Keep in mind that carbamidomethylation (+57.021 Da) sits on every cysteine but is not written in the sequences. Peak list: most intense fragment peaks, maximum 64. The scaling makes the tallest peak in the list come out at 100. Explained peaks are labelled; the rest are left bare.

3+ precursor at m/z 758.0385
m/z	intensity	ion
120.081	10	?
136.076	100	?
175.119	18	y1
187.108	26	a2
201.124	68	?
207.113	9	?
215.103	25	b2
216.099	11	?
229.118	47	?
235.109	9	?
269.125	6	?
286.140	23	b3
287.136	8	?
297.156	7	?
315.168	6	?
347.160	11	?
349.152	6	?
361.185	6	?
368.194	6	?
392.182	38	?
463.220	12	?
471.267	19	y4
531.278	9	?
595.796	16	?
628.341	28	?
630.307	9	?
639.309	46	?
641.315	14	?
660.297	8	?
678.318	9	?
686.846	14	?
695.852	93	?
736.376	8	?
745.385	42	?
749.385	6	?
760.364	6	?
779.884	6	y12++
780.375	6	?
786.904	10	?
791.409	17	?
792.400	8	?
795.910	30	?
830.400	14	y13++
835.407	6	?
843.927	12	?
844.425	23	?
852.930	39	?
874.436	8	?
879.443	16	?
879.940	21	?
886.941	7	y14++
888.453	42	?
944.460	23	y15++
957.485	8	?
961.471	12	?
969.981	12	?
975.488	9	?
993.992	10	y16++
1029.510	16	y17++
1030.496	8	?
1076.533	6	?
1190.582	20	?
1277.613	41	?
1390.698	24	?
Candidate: DVAVDLTQEEWQQMKPAQR
Estimated confidence: probable
Modifications: none
Chemical formula: C97H154N28O33S
Precursor error: -0.8 ppm
Matched intensity: 15%
Bonds covered: 8 of 18
Precursor neutral mass: 2271.094 Da

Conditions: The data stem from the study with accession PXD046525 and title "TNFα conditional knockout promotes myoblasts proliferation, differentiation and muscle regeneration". The sample under study is from Mus musculus. Experimental condition: material: primary myoblasts; genotype: floxed control (Tnf flox); time: 2 days differentiation; extract: nuclear protein fraction. The sample was digested using trypsin. Spectra were recorded on Orbitrap Exploris 480 using HCD fragmentation.